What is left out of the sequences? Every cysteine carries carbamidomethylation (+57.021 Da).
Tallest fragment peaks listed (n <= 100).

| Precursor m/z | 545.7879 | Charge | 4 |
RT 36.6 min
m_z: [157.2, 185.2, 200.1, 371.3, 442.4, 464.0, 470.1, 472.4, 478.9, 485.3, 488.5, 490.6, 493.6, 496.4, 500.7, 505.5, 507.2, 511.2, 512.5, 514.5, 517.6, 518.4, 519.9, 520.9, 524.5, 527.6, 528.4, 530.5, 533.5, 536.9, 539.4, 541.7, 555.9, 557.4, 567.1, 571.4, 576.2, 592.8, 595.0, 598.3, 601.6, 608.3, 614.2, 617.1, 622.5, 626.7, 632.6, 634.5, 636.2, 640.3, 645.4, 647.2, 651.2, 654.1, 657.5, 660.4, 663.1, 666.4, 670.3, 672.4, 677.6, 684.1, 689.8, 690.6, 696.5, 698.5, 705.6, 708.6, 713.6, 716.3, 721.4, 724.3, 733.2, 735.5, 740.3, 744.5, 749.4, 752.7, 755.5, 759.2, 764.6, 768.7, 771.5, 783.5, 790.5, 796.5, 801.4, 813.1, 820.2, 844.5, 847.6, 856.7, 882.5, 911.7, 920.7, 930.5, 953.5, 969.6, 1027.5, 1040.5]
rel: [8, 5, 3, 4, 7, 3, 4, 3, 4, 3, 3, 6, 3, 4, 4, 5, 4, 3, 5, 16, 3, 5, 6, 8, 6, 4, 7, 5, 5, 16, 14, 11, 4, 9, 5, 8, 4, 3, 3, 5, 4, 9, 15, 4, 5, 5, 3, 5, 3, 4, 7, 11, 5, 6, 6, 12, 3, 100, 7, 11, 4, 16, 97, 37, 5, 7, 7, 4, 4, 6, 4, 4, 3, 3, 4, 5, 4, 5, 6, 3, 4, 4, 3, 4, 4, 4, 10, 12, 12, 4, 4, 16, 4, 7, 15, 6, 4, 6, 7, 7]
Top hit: IAGVQSPREKSPEETEAPVR (very strong)
PTMs: none
Chemical formula: C92H154N28O33
Intensity explained: 42%
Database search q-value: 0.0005
Neutral mass: 2179.122 Da
Residues whose order the peaks leave open: P7-S11, T15-E16, P18-R20
Fragment assignments: 185.2: b2, 371.3: y3, 442.4: y4, 514.5: y9^2, 541.7: precursor-H2O^4, 614.2: y16^3, 647.2: y17^3, 666.4: y18^3, 672.4: y6, 689.8: y19^3, 801.4: y7, 813.1: y14^2, 856.7: y15^2, 920.7: y16^2, 930.5: y8, 1027.5: y9

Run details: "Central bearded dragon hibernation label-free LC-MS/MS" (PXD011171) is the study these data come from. This one is from Pogona vitticeps. Digestion: trypsin. MS used: Orbitrap Fusion Lumos. Expect fragment mass errors of up to 0.5 m/z.